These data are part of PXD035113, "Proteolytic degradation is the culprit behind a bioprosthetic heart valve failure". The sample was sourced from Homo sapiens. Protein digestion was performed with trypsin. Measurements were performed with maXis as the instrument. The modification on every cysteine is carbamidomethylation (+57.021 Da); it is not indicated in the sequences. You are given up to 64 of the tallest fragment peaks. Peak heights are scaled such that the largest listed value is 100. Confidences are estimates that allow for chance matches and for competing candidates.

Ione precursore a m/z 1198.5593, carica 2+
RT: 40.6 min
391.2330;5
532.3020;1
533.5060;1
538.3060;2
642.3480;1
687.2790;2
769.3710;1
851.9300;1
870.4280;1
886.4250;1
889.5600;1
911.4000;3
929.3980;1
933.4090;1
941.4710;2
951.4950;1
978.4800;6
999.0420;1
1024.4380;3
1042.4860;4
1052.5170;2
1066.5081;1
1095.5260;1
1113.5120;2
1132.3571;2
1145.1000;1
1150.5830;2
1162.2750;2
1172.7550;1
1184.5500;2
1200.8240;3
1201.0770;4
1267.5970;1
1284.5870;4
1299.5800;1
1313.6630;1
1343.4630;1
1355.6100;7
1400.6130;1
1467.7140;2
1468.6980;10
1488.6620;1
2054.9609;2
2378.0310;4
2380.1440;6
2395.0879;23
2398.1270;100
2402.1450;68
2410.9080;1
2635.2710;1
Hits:
1) GYEAMYTLLGNANGATCAFPFK, 90%
Modifications: only the fixed ones | Chemical formula: C108H158N26O32S2 | Calculated monoisotopic mass: 2395.0977 Da | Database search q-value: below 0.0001 | Species: Homo sapiens | Precursor neutral mass: 2395.104 Da
Fragment matches: 391.2330: y3; 1042.4860: b9; 1284.5870: b12; 911.4000: b8-H2O; 538.3060: y4; 1467.7140: y14; 941.4710: y8; 769.3710: y6; 870.4280: y7; 929.3980: b8